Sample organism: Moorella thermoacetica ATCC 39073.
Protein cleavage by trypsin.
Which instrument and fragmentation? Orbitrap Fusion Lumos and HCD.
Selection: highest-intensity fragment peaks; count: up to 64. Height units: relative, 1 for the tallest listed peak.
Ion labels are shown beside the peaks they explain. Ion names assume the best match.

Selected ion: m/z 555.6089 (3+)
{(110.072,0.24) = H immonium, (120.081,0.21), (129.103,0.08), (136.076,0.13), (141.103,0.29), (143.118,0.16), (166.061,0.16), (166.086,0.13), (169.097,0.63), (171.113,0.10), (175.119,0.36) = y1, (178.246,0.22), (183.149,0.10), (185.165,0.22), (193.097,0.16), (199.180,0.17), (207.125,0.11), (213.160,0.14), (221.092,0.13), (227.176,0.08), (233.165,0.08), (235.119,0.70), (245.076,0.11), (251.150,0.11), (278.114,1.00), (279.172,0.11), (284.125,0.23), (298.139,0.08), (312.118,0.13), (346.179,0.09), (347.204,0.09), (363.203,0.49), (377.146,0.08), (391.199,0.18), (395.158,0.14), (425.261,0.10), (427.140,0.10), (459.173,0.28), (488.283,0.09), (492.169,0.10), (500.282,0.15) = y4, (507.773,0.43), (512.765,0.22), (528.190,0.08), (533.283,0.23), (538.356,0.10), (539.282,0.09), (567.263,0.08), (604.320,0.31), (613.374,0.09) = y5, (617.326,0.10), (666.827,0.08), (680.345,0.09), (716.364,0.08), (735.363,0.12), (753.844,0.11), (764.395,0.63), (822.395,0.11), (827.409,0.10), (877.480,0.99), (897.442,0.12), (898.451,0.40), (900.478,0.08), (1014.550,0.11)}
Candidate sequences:
- PEEIAHEMDIPVER | very weak, 25%
Precursor neutral mass: 1663.805 Da